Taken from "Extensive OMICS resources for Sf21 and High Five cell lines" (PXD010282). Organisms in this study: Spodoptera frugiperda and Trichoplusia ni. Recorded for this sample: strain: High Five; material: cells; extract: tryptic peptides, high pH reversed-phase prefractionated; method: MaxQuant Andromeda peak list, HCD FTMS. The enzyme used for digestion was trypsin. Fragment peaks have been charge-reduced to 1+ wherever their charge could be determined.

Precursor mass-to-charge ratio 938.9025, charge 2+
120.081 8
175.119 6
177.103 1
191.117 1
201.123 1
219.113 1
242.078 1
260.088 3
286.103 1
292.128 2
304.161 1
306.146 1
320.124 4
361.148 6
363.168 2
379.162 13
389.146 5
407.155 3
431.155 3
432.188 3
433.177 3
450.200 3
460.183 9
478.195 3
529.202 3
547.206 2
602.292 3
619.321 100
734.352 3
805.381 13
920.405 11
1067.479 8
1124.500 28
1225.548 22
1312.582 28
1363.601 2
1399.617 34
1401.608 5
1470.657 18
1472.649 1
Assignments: 175.119: y(1) | 304.161: y(2) | 619.321: y(5) | 734.352: y(6) | 805.381: y(7) | 920.405: y(8) | 1067.479: y(9) | 1124.500: y(10) | 1225.548: y(11) | 1312.582: y(12) | 1399.617: y(13) | 1470.657: y(14) | 260.088: b(3) | 407.155: b(4) | 478.195: b(5) | 602.292: y(5)-NH3 | 242.078: b(3)-H2O | 389.146: b(4)-H2O | 460.183: b(5)-H2O | 379.162: a(4) | 450.200: a(5) | 191.117: int(FA-CO) | 219.113: int(FA) | 306.146: int(FAS) | 320.124: int(N(+0.98)GF) | 363.168: int(GFAS) | 120.081: immonium F
Sequence: SN(+0.98)GFASSTGFDADPFAER [fairly confident]
Chemical formula: C81H113N21O31
Mass error: -0.4 ppm
Matched intensity: 91%
Cleavages seen: 13 of 17
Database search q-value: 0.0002
Precursor neutral mass: 1875.790 Da
Stretches of unproven order: S1-G3, P14-A16